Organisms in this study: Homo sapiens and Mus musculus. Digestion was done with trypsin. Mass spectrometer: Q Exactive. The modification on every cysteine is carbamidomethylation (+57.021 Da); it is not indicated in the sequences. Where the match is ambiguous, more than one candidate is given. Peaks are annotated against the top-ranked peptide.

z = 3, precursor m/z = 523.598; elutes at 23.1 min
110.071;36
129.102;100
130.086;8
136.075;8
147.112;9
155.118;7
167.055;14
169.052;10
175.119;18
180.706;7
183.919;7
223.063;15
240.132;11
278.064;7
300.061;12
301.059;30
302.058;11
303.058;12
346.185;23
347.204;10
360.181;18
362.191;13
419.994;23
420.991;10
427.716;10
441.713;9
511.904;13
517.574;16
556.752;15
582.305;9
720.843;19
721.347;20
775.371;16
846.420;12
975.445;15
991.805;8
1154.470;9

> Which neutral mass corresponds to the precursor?
It is 1567.772 Da, since (m/z − 1.00728) × 3 gives that value.

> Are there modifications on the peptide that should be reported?
None to report.

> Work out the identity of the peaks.
175.119,y1 +R
347.204,y3 +AT
775.371,y7
846.420,y8 +A
975.445,y9 +E
556.752,y10^2 +H
720.843,y14^2
362.191,b7^2
110.071,imm. H
721.347,y14^2 isotope

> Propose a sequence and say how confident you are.
KASGLHEADQNAATR, probability 0.99

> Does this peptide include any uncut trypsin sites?
missed=1; after K1.

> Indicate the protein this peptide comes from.
[Pyruvate dehydrogenase [acetyl-transferring]]-phosphatase 2, mitochondrial (PDP2, Q9P2J9, Homo sapiens), residues 459 to 473.